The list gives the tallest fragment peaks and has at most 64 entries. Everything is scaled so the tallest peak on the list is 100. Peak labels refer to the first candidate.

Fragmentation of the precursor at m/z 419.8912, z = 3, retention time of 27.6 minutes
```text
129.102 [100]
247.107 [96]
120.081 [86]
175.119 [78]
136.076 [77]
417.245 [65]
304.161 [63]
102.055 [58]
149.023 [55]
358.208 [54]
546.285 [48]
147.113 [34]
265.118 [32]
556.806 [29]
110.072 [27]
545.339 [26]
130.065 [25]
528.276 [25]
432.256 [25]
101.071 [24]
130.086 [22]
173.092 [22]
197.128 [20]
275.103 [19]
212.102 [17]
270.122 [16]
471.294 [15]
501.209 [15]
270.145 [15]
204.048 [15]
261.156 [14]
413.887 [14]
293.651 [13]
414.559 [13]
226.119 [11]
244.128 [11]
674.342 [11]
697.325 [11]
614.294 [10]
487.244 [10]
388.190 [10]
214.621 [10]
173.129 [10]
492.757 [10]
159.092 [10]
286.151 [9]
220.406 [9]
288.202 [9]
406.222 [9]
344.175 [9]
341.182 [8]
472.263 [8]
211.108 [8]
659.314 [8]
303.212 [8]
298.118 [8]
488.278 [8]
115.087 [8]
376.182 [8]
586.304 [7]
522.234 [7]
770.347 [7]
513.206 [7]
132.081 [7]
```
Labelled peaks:
| m/z | ion |
|---|---|
| 147.113 | y1 +K |
| 261.156 | y2 +N |
| 358.208 | y3 +P |
| 471.294 | y4 +L |
| 472.263 | y8 2+ |
| 659.314 | b5 |
| 129.102 | y1-H2O |
| 130.086 | y1-NH3 |
| 244.128 | y2-NH3 |
| 341.182 | y3-NH3 |
| 298.118 | b2-NH3 |
| 513.206 | b4-H2O |
| 770.347 | b6-NH3 |
| 101.071 | a1 |
| 413.887 | precursor-H2O 3+ |
| 159.092 | Imm-W |
Best match: QWTDKQLPNK, probability 99%
Modifications: none
Chemical formula: C56H88N16O17
Calculated mass: 1256.6513 Da
Precursor error: +0.3 ppm
Backbone bonds with an ion: 6 of 9
Source protein: Dynamin-like GTPase OPA1, mitochondrial (OPA1, O60313)
Neutral mass: 1256.652 Da

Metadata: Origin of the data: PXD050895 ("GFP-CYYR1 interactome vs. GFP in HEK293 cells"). Taxon: Homo sapiens. Sample details: strain: HEK293; material: cell lysate; extract: GFP-Trap affinity pull-down. Protein digestion was performed with trypsin. Tandem mass spectra were obtained on Q Exactive HF-X by means of HCD fragmentation.